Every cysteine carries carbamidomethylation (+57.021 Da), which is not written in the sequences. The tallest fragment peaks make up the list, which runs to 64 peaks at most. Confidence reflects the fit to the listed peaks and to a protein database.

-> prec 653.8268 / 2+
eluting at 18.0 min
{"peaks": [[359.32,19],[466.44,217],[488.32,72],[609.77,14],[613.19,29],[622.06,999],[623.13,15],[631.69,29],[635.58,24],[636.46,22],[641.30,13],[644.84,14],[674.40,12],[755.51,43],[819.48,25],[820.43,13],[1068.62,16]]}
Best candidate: IM(ox)DTRADEIAR (90%)
Mods: oxidation on M2
Chemical formula: C52H91N17O20S
Monoisotopic mass: 1305.6347 Da
Matched intensity: 22%
Source protein: Elongation factor 2 (Tb10.70.2650, Q38BE4)
Residues: 56-66
Order not shown by the fragments: I1-D3, T4-D7, I9-R11
Annotation:
y(8)^2 466.44
y(4) 488.32
b(7) 819.48
y(3) 359.32
b(7) iso1 820.43

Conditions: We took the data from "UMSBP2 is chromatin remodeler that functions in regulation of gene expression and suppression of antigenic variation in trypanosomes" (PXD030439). organism=Trypanosoma brucei. Protein digestion was performed with trypsin. Data were collected with CID fragmentation on LTQ Orbitrap. Fragment tolerance: 0.5 m/z.